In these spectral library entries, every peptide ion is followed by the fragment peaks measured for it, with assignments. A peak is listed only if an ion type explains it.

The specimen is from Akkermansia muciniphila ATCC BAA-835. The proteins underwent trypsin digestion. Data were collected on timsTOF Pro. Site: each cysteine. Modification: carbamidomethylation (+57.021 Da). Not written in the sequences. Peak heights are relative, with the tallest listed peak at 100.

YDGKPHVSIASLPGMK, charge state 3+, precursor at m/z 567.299
235.117	1	internal-PH
251.101	4	a2
279.096	6	b2
420.232	4	internal-GKPH
432.226	21	y4
499.260	2	b9(2+)
545.308	5	y5
561.625	4	precursor-NH3(3+)
570.312	2	y11(2+)
625.832	1	b12-H2O(2+)
632.340	11	y6
680.311	4	b6-H2O
698.323	17	b6
702.386	1	y14-H2O(2+)
703.348	1	b14-NH3(2+)
703.377	17	y7
711.872	2	b14(2+)
759.905	3	y15-H2O(2+)
769.400	5	a7
797.391	7	b7
816.461	8	y8
866.413	7	b8-H2O
884.425	15	b8
903.492	14	y9
979.496	6	b9-H2O
1002.568	4	y10
1068.534	7	b10
1137.567	7	b11-H2O
1155.578	3	b11
1236.674	26	y12
1421.789	38	y14
1536.811	38	y15
1699.880	100	precursor
Certainty: very strong, 99%

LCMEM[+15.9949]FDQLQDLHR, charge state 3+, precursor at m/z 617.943
405.158	11	b3
425.262	12	y3
540.284	11	y4
659.812	13	y10(2+)
660.315	13	y10(2+)+i
668.349	40	y5
781.421	13	y6
909.489	12	y7
1447.659	39	y11
1514.697	19	y12-CH4SO
1578.698	100	y12
1738.725	67	y13
Certainty: very strong, 99%

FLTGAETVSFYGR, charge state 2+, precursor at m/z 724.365
233.165	19	a2
261.161	19	b2
302.134	5	internal-AET
359.153	15	internal-TGAE
362.206	9	b3
395.199	6	y3
462.268	16	a5
490.264	10	b5
506.240	4	y9-H2O(2+)
515.247	11	y9(2+)
542.271	16	y4
585.280	10	y11-H2O(2+)
594.288	33	y11(2+)
601.294	7	b6-H2O
619.299	20	b6
629.300	76	y5
642.324	6	y12-NH3(2+)
650.830	21	y12(2+)
702.343	7	b7-H2O
720.354	4	b7
728.373	28	y6
801.420	6	b8-H2O
829.416	56	y7
958.457	43	y8
1086.525	5	y10
1087.526	5	y10+i
1187.572	17	y11
1447.714	100	precursor
Certainty: very strong, 99%

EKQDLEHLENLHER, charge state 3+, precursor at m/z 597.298
240.134	3	b2-H2O
368.196	2	b3-H2O
483.219	2	b4-H2O
524.268	4	y8(2+)
552.770	2	b9-H2O(2+)
668.342	5	y5
694.336	1	y11-NH3(2+)
725.343	2	b6-H2O
735.355	1	b12-NH3(2+)
757.871	2	y12-H2O(2+)
797.384	7	y6
830.920	1	y13(2+)
862.399	1	b7-H2O
880.418	4	b7
910.473	5	y7
965.502	1	a8
993.486	1	b8
1122.546	1	b9
1176.574	4	y9
1289.659	6	y10
1404.681	13	y11
1515.717	13	y12-NH3
1532.738	22	y12
1660.839	7	y13
1789.876	100	precursor
Certainty: very strong, 99%